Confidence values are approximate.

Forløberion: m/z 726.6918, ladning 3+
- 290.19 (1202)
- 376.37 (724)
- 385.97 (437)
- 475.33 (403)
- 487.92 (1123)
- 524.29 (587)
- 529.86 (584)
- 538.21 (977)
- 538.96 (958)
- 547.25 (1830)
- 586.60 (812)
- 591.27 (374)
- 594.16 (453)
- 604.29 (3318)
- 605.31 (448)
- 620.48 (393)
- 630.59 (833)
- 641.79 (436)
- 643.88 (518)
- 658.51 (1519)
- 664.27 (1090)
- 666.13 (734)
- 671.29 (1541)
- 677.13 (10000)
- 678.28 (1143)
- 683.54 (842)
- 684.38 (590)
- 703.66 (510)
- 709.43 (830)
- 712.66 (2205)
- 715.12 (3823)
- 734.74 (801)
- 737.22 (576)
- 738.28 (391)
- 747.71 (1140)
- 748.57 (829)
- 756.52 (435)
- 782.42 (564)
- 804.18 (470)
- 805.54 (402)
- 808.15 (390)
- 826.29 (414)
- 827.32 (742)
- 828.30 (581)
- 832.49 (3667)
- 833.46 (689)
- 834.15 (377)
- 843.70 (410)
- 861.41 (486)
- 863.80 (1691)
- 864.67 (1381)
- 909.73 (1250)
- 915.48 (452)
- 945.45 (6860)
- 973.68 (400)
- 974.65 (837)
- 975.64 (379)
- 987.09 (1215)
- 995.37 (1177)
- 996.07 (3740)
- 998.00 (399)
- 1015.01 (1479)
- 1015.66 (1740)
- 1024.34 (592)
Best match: (+229.16)-FGLPC(+57.02)GLTNYAAC(+57.02)YATGL
Est. probability: 0.90
Not ruled out: nothing close
Molecular formula: C95[13C]4H149N22[15N]O28S2
Calculated mass: 2177.0488 Da
Precursor error: +2.2 ppm
Explained intensity: 41%
Bonds covered: 10 of 17
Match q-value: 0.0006
Peptide ends: one end was not made by the enzyme
Stretches of unproven order: F1-L3, P4-G6, T8-Y10, G17-L18
Peaks accounted for: 290.19 = y3, 487.92 = b7++, 524.29 = y5, 547.25 = b3, 586.60 = b9-H2O++, 677.13 = b10++, 712.66 = b11++, 747.71 = b12++, 826.29 = y8, 861.41 = b6, 909.73 = b14++, 945.45 = b15++, 974.65 = b7, 975.64 = b7 13C, 995.37 = b16++, 1015.01 = b17-H2O++

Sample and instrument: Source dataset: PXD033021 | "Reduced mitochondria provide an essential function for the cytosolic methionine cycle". Sample species: Paratrimastix pyriformis. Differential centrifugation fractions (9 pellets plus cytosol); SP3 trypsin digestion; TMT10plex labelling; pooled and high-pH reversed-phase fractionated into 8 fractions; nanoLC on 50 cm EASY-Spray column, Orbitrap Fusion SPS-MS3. Experimental condition: material: cells; tmt channels: differential centrifugation subcellular fractions (LOPIT). The enzyme used for digestion was trypsin. Mass spectrometer Orbitrap Fusion, fragmentation CID. Low-resolution MS/MS; allow 0.5 m/z on fragment masses.